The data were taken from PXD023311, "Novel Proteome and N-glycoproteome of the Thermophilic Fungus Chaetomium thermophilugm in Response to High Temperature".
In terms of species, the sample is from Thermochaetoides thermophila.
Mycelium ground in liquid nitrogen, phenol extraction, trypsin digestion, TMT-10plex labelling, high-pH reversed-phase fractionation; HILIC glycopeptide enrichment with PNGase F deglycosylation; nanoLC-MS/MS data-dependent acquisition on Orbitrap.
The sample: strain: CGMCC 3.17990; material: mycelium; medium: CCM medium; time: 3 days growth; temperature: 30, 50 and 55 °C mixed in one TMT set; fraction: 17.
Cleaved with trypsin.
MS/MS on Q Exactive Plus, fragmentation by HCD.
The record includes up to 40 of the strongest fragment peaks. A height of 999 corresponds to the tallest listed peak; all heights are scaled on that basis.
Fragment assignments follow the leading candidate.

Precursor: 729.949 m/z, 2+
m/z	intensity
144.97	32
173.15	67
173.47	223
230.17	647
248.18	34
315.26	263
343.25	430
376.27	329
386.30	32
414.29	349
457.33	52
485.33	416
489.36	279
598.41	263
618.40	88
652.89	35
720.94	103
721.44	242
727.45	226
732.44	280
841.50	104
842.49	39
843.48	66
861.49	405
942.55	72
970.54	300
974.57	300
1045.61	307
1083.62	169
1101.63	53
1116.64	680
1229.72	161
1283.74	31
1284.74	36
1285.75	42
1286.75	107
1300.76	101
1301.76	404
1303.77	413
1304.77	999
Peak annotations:
230.17  tag ion
315.26  a1
343.25  b1
376.27  y1
386.30  a2
414.29  b2
457.33  a3
485.33  b3
489.36  y2
598.41  b4
618.40  y3
720.94  precursor-H2O(2+)
721.44  precursor-NH3(2+)
727.45  b5
732.44  y4
841.50  b6
843.48  y5-H2O
861.49  y5
942.55  a7
970.54  b7
974.57  y6
1045.61  y7
1083.62  b8
1116.64  y8
Possible sequences:
#1 [TMT6plex]-IAAIENELK[TMT6plex] (high, 99%)
Mods: a TMT 6/10/11-plex tag on the N-terminus and a TMT 6/10/11-plex tag on K9
Monoisotopic mass: 1457.8859 Da
Share of listed intensity explained: 70%
Bond coverage: 8 of 8
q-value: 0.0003
From protein: Mitochondrial import inner membrane translocase subunit (CTHT_0073580, G0SHW2)
Species: Chaetomium thermophilum
Measured neutral mass: 1457.883 Da
Stretches of unproven order: none